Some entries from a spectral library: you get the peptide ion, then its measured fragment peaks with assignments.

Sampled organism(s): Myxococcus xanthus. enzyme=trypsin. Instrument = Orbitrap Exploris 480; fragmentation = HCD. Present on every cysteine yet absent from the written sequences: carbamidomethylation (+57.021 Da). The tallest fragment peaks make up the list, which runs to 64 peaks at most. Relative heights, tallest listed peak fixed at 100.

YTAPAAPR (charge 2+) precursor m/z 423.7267
- 255.145 9 [y(2)-NH3]
- 256.153 67 [y(5)++]
- 265.119 12 [b(2)]
- 272.170 5 [y(2)]
- 283.177 1
- 290.150 1
- 291.672 10 [y(6)++]
- 311.172 1 [APAA internal]
- 318.145 16 [b(3)-H2O]
- 326.182 2 [y(3)-NH3]
- 343.209 7 [y(3)]
- 414.246 23 [y(4)]
- 414.720 1 [precursor-H2O++]
- 494.277 3 [y(5)-NH3]
- 511.299 100 [y(5)]
- 564.326 2
- 565.311 1 [y(6)-NH3]
- 582.336 62 [y(6)]
- 619.303 2
- 633.316 1
- 639.356 2
- 661.353 1
- 665.373 1 [y(7)-H2O]
- 683.384 26 [y(7)]
- 693.365 4
- 732.383 1
P(correct): 99%